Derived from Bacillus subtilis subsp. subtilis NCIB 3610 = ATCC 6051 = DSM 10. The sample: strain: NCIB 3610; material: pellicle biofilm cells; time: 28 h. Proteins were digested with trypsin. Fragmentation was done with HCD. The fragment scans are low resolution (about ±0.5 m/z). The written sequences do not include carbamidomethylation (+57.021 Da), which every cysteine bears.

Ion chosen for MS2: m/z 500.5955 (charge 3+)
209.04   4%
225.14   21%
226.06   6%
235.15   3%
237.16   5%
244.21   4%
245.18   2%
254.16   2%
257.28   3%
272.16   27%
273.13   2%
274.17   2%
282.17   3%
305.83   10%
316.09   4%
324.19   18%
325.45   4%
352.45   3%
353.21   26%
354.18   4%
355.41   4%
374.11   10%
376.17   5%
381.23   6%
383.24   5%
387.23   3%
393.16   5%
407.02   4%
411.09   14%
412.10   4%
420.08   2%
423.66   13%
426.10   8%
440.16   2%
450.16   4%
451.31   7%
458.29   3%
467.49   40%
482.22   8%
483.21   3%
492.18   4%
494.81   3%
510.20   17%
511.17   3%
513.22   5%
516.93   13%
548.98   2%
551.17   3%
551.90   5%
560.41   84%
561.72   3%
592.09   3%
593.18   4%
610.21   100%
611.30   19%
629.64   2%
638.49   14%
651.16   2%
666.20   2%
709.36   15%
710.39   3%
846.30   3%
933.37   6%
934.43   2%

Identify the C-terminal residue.
Arginine (R)

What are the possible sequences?
- (pyro)-QIGVSVSHVPHSNR (0.99)

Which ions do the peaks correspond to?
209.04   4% unknown
225.14   21% b2
226.06   6% unknown
235.15   3% unknown
237.16   5% unknown
244.21   4% unknown
245.18   2% unknown
254.16   2% a3
257.28   3% unknown
272.16   27% y2-NH3
273.13   2% unknown
274.17   2% unknown
282.17   3% b3
305.83   10% y5^2+ or y8-H2O^3+
316.09   4% unknown
324.19   18% unknown
325.45   4% unknown
352.45   3% unknown
353.21   26% a4
354.18   4% unknown
355.41   4% unknown
374.11   10% y10^3+
376.17   5% y3
381.23   6% b4
383.24   5% unknown
387.23   3% unknown
393.16   5% unknown
407.02   4% unknown
411.09   14% unknown
412.10   4% unknown
420.08   2% unknown
423.66   13% y7^2+
426.10   8% y12^3+
440.16   2% unknown
450.16   4% unknown
451.31   7% unknown
458.29   3% unknown
467.49   40% y8^2+
482.22   8% unknown
483.21   3% unknown
492.18   4% unknown
494.81   3% unknown
510.20   17% unknown
511.17   3% unknown
513.22   5% y4
516.93   13% y9^2+
548.98   2% unknown
551.17   3% unknown
551.90   5% unknown
560.41   84% y10^2+
561.72   3% unknown
592.09   3% unknown
593.18   4% unknown
610.21   100% y5
611.30   19% y5 isotope
629.64   2% unknown
638.49   14% y12^2+
651.16   2% unknown
666.20   2% unknown
709.36   15% y6
710.39   3% y6 isotope
846.30   3% unknown
933.37   6% y8
934.43   2% y8 isotope

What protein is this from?
Uncharacterized protein YqaP (yqaP, P45913), residues 16 to 29.

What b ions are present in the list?
b2, b3 and b4.

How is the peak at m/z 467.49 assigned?
m/z 467.49: y8^2+, the last 8 residues (SHVPHSNR), charge 2+.

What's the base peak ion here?
The annotation at m/z 610.21 is y5, which stands for the last 5 residues (PHSNR), charge 1+.